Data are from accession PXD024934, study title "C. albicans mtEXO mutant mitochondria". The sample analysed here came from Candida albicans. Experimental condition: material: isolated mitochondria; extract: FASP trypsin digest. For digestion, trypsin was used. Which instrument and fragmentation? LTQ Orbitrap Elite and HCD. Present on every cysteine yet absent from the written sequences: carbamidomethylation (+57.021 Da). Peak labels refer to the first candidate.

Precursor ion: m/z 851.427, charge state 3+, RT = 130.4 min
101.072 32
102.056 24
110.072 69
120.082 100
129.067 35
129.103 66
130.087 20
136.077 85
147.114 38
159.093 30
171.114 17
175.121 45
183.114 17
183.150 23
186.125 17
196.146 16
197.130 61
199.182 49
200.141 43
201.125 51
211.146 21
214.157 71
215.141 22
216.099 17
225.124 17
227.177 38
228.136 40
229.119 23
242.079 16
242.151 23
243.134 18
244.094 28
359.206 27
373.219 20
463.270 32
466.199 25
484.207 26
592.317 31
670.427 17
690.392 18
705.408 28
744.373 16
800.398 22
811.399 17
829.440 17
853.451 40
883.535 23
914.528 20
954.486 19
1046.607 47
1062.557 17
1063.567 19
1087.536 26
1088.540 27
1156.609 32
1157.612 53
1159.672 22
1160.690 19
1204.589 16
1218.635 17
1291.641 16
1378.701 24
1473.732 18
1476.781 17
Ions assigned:
immonium F: 120.082
a2+: 214.157
y1-H2O+: 129.103
y1+: 147.114
a1+: 101.072
y4+: 463.270
y5+: 592.317
y6+: 705.408
b5-NH3+: 484.207
y12+: 1378.701
immonium E: 102.056
b2+: 242.151
b8-H2O+: 800.398
y1-NH3+: 130.087
y14++: 811.399
b2-NH3+: 225.124
b7-NH3+: 744.373
Possible identities:
- QIGDSFLGINESDTEQLIEMGKK (prob. 90%)
PTMs: none
Molecular formula: C109H178N28O40S
Calculated monoisotopic mass: 2551.2476 Da
Intensity explained: 30%
Backbone bonds with an ion: 7 of 22
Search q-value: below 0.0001
Organism: Candida albicans
Neutral mass: 2551.259 Da